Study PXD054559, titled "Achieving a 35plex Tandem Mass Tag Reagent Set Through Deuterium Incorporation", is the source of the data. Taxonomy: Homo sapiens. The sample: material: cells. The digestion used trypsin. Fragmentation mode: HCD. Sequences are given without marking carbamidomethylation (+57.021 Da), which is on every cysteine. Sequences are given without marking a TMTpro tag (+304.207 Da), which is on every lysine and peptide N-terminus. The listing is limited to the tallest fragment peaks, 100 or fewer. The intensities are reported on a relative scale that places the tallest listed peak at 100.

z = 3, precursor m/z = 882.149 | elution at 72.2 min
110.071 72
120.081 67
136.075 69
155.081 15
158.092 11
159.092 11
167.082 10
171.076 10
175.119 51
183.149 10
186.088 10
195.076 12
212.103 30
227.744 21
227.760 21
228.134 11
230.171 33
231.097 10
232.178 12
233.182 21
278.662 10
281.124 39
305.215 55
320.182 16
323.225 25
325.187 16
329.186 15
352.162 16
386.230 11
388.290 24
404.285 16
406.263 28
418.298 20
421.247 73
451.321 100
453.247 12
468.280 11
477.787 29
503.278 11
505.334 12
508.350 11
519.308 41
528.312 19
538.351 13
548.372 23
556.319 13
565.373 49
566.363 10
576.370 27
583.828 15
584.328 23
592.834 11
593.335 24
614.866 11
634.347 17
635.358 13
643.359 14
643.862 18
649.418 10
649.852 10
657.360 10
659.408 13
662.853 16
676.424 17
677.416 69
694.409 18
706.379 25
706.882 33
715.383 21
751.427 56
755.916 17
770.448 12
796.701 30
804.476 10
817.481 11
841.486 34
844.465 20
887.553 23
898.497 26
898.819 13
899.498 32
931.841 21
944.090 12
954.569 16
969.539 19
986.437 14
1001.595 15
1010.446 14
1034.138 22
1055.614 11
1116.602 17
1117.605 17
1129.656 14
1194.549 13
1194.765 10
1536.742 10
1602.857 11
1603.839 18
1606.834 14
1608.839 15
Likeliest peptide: NHTLALTETGSVFAFGENK [near certain, 99%]
Share of listed intensity explained: 42%
From protein: Protein RCC2 (RCC2, Q9P258)
Position in protein: 212-230
Taxon: Homo sapiens
Measured neutral mass: 2643.425 Da
Peak assignments: 110.071 is immonium H; 120.081 is immonium F; 231.097 is int(TE); 278.662 is b2++; 305.215 is whole tag; 320.182 is b3-H2O++; 329.186 is b3++; 421.247 is b5++; 451.321 is y1; 477.787 is b6++; 519.308 is b7-H2O++; 528.312 is b7++; 556.319 is b2; 583.828 is b8-H2O++; 592.834 is b8++; 634.347 is b9-H2O++; 643.359 is b9++; 643.862 is b9++ isotope; 657.360 is b3; 694.409 is y3; 706.379 is b11-H2O++; 706.882 is b11-H2O++ isotope; 715.383 is b11++; 751.427 is y4; 755.916 is b12-H2O++; 770.448 is b4; 841.486 is b5; 898.497 is y5; 954.569 is b6; 969.539 is y6; 1055.614 is b7; 1116.602 is y7; 1117.605 is y7 isotope